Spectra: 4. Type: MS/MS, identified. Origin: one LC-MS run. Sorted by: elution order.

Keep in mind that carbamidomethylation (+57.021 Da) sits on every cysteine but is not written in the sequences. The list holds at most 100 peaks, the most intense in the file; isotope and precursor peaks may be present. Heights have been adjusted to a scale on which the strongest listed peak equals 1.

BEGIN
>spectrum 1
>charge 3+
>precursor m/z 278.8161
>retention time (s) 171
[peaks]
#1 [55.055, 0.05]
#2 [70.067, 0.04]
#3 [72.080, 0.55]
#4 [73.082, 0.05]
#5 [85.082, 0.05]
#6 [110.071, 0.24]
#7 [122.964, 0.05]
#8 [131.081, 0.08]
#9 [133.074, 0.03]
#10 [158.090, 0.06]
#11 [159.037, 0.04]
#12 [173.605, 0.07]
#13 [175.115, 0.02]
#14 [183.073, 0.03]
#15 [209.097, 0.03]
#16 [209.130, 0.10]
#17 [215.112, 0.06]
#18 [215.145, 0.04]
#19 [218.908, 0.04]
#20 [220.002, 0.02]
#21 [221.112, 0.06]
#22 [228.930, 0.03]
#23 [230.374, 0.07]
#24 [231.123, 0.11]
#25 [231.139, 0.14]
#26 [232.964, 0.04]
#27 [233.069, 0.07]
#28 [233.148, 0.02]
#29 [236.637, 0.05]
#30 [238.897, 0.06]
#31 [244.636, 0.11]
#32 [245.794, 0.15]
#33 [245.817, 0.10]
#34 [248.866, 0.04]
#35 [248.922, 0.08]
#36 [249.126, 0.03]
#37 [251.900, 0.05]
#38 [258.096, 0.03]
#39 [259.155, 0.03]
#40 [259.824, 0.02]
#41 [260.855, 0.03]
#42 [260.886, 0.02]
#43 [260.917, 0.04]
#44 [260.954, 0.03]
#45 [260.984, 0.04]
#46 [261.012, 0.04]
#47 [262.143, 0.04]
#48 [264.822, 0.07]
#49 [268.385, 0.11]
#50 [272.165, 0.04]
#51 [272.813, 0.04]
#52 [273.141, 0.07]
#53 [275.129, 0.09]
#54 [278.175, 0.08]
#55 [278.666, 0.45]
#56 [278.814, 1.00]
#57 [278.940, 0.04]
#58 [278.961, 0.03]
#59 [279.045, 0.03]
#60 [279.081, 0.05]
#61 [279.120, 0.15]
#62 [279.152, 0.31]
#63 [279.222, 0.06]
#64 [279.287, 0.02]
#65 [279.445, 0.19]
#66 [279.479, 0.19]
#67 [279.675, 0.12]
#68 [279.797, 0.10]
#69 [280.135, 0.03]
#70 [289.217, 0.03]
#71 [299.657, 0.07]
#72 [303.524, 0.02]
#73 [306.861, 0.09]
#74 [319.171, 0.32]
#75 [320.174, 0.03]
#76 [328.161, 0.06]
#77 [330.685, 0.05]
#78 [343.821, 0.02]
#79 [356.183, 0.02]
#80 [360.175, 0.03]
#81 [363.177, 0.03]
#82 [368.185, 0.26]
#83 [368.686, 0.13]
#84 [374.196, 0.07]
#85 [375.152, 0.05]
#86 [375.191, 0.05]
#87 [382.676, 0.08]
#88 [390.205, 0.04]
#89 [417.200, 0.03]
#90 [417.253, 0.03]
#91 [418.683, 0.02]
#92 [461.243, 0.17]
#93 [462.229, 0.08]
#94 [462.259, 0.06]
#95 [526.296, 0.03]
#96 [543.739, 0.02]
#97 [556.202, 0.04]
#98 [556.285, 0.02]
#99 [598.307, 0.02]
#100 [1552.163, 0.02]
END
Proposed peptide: VHHAASGR
Match confidence: very strong, 99%
Not ruled out: none found
Precursor error: +1.0 ppm; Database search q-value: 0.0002; Measured neutral mass: 833.426 Da
Matched peaks: 72.080 is V immonium, 110.071 is H immonium, 158.090 is y1-NH3, 175.115 is y1, 215.112 is y2-NH3, 231.123 is y5^2, 245.794 is y7^3, 272.813 is precursor-H2O^3, 273.141 is precursor-NH3^3, 278.814 is precursor^3, 299.657 is y6^2, 319.171 is y3, 320.174 is y3 isotope, 356.183 is b3-H2O, 368.185 is y7^2, 368.686 is y7^2 isotope, 374.196 is b3, 390.205 is y4, 417.200 is internal HHAA, 461.243 is y5, 598.307 is y6

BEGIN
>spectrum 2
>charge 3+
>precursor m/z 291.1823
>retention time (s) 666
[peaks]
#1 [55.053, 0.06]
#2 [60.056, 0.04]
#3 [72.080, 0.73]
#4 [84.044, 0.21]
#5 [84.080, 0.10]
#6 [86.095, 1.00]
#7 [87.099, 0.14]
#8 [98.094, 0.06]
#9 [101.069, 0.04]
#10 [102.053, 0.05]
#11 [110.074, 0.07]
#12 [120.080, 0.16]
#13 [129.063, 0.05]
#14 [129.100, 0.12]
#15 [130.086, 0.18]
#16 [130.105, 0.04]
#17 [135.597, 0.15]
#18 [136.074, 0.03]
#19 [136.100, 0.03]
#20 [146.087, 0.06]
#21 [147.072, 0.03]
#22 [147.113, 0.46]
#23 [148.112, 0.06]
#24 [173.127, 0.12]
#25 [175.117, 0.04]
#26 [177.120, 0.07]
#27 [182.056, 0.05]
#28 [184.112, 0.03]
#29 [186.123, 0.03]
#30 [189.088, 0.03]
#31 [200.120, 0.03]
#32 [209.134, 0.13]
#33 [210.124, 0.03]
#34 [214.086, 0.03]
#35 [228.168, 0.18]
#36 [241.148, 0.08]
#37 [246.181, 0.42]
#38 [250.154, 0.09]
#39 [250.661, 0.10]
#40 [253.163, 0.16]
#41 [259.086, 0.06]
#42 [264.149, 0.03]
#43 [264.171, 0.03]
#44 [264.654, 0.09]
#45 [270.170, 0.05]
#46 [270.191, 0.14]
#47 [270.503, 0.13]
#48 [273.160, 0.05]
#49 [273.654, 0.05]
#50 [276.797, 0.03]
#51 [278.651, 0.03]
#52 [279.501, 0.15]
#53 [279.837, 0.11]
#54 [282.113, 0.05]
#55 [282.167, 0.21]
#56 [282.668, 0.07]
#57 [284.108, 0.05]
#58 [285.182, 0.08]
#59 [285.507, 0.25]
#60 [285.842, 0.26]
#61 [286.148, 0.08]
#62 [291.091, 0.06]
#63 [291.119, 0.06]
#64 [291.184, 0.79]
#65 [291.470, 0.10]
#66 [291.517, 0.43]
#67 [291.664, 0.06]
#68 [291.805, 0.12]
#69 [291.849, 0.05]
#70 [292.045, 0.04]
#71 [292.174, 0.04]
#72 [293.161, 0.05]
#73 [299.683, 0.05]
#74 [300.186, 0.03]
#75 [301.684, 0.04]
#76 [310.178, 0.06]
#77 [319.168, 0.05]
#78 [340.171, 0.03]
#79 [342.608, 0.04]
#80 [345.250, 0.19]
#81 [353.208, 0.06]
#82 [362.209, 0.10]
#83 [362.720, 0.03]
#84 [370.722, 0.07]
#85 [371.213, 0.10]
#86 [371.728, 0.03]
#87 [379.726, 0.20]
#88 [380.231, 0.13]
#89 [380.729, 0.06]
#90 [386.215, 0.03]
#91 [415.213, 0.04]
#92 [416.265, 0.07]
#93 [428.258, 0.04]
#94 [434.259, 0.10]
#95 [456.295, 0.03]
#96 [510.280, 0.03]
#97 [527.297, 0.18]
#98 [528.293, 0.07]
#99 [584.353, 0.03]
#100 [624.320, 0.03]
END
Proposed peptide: LREQVVK
Match confidence: very strong, 98%
Not ruled out: none found
Precursor error: -4.2 ppm; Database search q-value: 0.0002; Measured neutral mass: 870.525 Da
Matched peaks: 72.080 is V immonium, 84.044 is E-H2O immonium, 84.080 is K-NH3 immonium, 86.095 is L/I immonium, 87.099 is L/I immonium isotope, 101.069 is Q immonium, 102.053 is E immonium, 129.100 is y1-H2O, 130.086 is y1-NH3, 135.597 is b2^2, 136.100 is b2^2 isotope, 147.113 is y1, 173.127 is y3^2, 200.120 is b3^2, 228.168 is y2-H2O, 246.181 is y2, 253.163 is b2-NH3, 264.149 is b4^2, 270.191 is b2, 285.182 is precursor-H2O^3, 285.507 is precursor-NH3^3, 285.842 is precursor-NH3^3 isotope, 286.148 is internal RE, 291.184 is precursor^3, 291.517 is precursor^3 isotope, 291.849 is precursor^3 2nd isotope, 293.161 is y5-NH3^2, 301.684 is y5^2, 345.250 is y3, 370.722 is y6-H2O^2, 371.213 is y6-NH3^2, 379.726 is y6^2, 380.231 is y6^2 isotope, 380.729 is y6^2 2nd isotope, 527.297 is b4

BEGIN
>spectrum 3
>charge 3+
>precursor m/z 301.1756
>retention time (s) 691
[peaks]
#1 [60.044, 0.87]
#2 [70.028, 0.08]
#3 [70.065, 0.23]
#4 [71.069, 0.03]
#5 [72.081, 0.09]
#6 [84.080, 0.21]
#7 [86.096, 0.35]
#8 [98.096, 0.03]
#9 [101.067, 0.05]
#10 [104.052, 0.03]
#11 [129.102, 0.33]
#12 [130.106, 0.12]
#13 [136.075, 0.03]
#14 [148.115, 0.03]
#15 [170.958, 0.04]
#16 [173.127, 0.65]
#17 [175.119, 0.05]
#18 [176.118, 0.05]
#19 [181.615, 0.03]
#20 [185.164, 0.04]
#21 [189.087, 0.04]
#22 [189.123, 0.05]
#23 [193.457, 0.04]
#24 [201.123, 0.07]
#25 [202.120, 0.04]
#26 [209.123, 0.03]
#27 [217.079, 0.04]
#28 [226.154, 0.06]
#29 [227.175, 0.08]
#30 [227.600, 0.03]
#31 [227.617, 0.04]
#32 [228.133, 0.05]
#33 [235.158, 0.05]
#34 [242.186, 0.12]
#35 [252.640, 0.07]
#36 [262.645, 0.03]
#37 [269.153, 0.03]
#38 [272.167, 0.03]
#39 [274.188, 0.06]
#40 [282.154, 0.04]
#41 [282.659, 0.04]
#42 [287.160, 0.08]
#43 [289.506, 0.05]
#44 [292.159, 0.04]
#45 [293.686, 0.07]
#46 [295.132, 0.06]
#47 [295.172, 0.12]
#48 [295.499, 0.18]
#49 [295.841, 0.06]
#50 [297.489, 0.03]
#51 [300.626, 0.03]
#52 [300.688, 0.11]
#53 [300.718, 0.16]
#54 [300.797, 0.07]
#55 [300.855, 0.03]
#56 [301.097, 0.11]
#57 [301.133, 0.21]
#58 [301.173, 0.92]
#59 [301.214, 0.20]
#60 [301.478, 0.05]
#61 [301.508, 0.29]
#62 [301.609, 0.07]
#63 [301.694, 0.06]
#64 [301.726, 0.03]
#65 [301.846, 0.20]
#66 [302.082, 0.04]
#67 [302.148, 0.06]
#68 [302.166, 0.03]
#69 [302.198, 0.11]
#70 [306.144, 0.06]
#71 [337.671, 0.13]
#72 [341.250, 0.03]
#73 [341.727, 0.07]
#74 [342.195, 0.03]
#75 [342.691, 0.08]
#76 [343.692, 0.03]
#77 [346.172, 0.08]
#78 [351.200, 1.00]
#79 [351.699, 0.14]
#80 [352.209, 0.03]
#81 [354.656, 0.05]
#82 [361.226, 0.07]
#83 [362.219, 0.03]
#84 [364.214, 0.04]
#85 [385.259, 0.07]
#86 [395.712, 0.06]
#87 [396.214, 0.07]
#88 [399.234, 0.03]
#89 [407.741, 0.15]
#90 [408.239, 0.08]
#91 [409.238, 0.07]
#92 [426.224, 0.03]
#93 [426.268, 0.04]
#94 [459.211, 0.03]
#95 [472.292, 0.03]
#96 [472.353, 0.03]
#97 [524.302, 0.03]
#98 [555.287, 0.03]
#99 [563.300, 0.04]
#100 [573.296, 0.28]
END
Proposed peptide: SLKPDSVR
Match confidence: very strong, 99%
Not ruled out: none found
Precursor error: +2.3 ppm; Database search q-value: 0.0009; Measured neutral mass: 900.505 Da
Matched peaks: 60.044 is a1, 70.065 is P immonium, 71.069 is P immonium isotope, 72.081 is V immonium, 84.080 is K-NH3 immonium, 86.096 is L/I immonium, 173.127 is a2, 175.119 is y1, 201.123 is b2, 226.154 is internal KP, 242.186 is internal LK, 274.188 is y2, 295.172 is precursor-H2O^3, 295.499 is precursor-NH3^3, 301.173 is precursor^3, 301.508 is precursor^3 isotope, 342.195 is y6-H2O^2, 342.691 is y6-NH3^2, 351.200 is y6^2, 351.699 is y6^2 isotope, 399.234 is y7-NH3^2, 407.741 is y7^2, 426.268 is b4, 459.211 is y4-NH3, 555.287 is y5-H2O, 573.296 is y5

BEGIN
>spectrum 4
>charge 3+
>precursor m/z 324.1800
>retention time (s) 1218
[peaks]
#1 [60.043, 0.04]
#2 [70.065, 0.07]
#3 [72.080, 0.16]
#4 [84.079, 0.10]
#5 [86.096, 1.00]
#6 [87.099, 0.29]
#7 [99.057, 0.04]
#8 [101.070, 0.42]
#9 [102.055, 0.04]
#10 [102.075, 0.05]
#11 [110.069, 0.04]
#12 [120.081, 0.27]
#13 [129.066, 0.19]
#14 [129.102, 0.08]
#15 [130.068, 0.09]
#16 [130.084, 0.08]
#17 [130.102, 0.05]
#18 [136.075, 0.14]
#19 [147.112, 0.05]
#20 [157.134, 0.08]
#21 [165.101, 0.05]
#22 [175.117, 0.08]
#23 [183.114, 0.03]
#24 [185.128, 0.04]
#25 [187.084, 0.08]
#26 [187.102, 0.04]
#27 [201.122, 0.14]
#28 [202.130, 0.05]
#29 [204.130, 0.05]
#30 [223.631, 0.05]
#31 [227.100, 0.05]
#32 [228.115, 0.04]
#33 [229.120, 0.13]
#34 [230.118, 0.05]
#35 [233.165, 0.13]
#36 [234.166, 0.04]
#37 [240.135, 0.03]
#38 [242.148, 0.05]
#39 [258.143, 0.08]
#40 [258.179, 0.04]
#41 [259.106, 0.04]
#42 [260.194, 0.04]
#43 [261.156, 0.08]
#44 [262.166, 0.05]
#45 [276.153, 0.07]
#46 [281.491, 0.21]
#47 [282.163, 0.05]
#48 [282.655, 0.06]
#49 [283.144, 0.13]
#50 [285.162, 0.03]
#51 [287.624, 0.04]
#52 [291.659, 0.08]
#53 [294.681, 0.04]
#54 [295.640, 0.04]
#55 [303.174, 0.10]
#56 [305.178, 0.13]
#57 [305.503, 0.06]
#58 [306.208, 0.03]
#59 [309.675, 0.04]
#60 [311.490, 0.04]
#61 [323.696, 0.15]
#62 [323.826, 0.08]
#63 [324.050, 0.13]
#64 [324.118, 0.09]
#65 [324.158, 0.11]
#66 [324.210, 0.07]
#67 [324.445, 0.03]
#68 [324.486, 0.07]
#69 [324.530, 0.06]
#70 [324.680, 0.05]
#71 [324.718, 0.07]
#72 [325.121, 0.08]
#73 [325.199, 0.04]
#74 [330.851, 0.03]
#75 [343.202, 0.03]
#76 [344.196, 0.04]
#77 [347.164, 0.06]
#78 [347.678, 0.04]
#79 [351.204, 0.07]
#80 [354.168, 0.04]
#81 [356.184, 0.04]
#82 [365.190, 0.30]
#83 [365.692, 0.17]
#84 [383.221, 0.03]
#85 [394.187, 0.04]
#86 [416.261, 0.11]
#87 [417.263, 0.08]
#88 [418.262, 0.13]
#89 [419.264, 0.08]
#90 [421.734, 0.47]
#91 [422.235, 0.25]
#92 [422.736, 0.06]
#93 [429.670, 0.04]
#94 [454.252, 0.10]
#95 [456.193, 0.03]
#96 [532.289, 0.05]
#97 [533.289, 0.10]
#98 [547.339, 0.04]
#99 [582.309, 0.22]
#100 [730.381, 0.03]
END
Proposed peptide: GALFQAHAR
Match confidence: very strong, 98%
Not ruled out: none found
Precursor error: +3.8 ppm; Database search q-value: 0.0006; Measured neutral mass: 969.518 Da
Matched peaks: 86.096 is L/I immonium, 101.070 is a2, 110.069 is H immonium, 120.081 is F immonium, 129.066 is b2, 157.134 is internal AL-CO, 175.117 is y1, 185.128 is internal AL, 242.148 is b3, 281.491 is y7^3, 283.144 is y5-NH3^2, 291.659 is y5^2, 365.190 is y6^2, 365.692 is y6^2 isotope, 383.221 is y3, 421.734 is y7^2, 422.235 is y7^2 isotope, 422.736 is y7^2 2nd isotope, 454.252 is y4, 582.309 is y5

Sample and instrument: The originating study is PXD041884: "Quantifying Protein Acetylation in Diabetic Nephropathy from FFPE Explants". Sample from Homo sapiens. FFPE curls deparaffinized with heptane, proteins extracted with Qproteome FFPE kit plus sonication, urea tryptic digestion, Sep-Pak cleanup, acetyl-Lys immunoprecipitation; reversed-phase LC on Agilent 6550 Q-TOF, positive mode, data-dependent CID MS/MS for library, MS-only for quantitation. Sample conditions: material: kidney explant tissue (formalin-fixed paraffin-embedded); clinical group: diabetic kidney disease. The proteins were cleaved with trypsin. Precursors were fragmented using CID; instrument: 6550 iFunnel Q-TOF LC/MS.